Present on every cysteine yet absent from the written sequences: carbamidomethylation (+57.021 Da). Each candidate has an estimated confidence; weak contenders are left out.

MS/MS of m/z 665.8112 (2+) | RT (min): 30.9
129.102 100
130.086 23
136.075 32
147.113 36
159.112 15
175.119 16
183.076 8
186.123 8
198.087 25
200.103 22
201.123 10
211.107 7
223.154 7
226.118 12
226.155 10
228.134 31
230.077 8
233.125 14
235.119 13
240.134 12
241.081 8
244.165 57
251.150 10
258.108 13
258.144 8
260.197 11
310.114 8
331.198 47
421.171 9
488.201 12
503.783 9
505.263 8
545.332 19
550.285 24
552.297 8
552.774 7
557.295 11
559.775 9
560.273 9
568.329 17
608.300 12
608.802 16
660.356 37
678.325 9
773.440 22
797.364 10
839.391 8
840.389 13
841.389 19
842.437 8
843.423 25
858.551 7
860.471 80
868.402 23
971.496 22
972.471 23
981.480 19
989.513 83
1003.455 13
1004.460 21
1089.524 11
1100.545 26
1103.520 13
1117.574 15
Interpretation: DDKEYQEYLK - almost certain, 99%
Modifications: none; Precursor error: -0.8 ppm; Explained intensity: 26%; Backbone bonds with an ion: 7 of 9; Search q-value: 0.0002; From protein: RNA guanine-N7 methyltransferase activating subunit (Ramac, Q9CQY2); Residues: 22-31; Protein's organism: Mus musculus; Order taken from the database: Y5-Q6, E7-Y8
Ions assigned: 129.10 is y1-H2O; 130.09 is y1-NH3; 136.08 is imm. Y; 147.11 is y1; 260.20 is y2; 488.20 is b4; 552.30 is y4; 608.30 is y9^2+; 608.80 is y9^2+ iso1; 843.42 is y6; 972.47 is y7; 1100.55 is y8

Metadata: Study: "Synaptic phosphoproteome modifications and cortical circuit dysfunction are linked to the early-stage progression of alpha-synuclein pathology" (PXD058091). The sample was obtained from Mus musculus. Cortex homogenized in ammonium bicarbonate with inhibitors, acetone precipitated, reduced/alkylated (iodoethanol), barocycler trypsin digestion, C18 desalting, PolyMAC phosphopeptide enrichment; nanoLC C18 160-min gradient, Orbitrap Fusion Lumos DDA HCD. Sample details: strain: C57; material: sensorimotor cortex homogenate; treatment: alpha-synuclein preformed fibrils; time: 3 months post-injection; extract: phosphopeptide enrichment (PolyMAC). Proteolytic enzyme: trypsin. For these measurements the instrument was Orbitrap Fusion Lumos and fragmentation was done by HCD.